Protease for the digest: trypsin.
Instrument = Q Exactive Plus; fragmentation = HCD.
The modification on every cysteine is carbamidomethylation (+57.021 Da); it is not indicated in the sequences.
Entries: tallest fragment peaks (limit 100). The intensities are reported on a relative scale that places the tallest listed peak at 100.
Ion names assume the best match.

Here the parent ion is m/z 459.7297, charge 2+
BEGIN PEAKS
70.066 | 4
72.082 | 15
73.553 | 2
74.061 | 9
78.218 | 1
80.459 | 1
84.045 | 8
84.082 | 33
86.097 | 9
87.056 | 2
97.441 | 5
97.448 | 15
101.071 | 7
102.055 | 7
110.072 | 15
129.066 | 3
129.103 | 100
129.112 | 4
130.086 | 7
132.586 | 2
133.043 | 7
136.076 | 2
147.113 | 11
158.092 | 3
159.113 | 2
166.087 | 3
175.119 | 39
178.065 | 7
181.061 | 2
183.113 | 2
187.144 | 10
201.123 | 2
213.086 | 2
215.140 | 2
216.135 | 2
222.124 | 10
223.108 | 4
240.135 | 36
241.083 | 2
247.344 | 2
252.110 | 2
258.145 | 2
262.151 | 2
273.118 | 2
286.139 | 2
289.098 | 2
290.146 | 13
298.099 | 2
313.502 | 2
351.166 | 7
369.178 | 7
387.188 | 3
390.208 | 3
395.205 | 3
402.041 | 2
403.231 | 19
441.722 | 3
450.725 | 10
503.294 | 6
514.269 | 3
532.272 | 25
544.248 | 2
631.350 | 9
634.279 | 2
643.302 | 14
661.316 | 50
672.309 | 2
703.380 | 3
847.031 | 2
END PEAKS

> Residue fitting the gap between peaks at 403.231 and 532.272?
The spacing comes out at 129.041. That corresponds to glutamate (E), residue mass 129.043.

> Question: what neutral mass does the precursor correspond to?
From (m/z − 1.00728) × 2 we get 917.445 Da.

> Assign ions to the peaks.
* 175.119 = y1 +R
* 290.146 = y2 +D
* 403.231 = y3 +L
* 532.272 = y4 +E
* 661.316 = y5 +E
* 395.205 = y6++ +K
* 258.145 = b2 +EK
* 387.188 = b3 +E
* 158.092 = y1-NH3
* 273.118 = y2-NH3
* 643.302 = y5-H2O
* 240.135 = b2-H2O
* 369.178 = b3-H2O
* 102.055 = a1
* 450.725 = prec-H2O++
* 84.045 = imm. E-H2O
* 84.082 = imm. K-NH3
* 86.097 = imm. L/I
* 129.112 = imm. R

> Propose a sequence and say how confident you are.
EKEELDR
Confidence in the match: 98%

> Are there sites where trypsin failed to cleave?
1 altogether: after K2.

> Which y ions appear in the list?
y1, y2, y3, y4, y5 and y6.